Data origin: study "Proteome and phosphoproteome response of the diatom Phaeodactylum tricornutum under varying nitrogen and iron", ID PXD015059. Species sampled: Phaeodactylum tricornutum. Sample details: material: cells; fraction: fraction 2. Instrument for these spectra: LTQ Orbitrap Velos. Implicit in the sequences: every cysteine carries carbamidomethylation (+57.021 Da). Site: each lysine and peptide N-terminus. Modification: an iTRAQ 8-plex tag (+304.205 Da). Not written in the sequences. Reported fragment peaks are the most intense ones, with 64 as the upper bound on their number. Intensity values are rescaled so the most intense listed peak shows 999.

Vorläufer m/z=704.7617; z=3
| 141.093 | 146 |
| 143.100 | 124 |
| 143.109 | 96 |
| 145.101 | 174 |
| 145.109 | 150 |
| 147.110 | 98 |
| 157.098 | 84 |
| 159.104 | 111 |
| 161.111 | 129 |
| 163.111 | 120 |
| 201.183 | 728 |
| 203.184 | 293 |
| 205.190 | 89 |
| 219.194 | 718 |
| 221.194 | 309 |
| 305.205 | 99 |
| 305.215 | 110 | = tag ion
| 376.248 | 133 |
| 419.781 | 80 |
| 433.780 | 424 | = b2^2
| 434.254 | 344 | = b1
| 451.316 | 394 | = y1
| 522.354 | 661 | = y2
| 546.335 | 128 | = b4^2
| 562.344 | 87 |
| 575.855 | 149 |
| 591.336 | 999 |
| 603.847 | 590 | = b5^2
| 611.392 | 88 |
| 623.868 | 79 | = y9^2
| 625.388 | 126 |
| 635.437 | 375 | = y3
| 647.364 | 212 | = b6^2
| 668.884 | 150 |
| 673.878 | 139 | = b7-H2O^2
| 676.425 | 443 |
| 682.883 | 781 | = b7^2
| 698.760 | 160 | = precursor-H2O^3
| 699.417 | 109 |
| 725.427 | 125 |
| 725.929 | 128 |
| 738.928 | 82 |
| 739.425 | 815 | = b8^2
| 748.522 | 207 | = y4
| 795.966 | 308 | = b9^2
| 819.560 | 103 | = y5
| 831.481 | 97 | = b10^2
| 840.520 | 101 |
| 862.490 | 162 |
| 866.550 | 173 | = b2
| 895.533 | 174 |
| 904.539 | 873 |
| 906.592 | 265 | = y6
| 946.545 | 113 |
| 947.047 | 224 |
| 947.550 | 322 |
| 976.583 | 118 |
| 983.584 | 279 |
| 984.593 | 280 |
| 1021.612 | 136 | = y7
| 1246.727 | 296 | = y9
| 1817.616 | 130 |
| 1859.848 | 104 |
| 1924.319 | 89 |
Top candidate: EKPQDSALIAK
Probability correct: 99%
PTMs: only the fixed ones; Elemental formula: C73[13C]21H162N23[15N]3O27; Theoretical neutral mass: 2111.2718 Da; Measured neutral mass: 2111.263 Da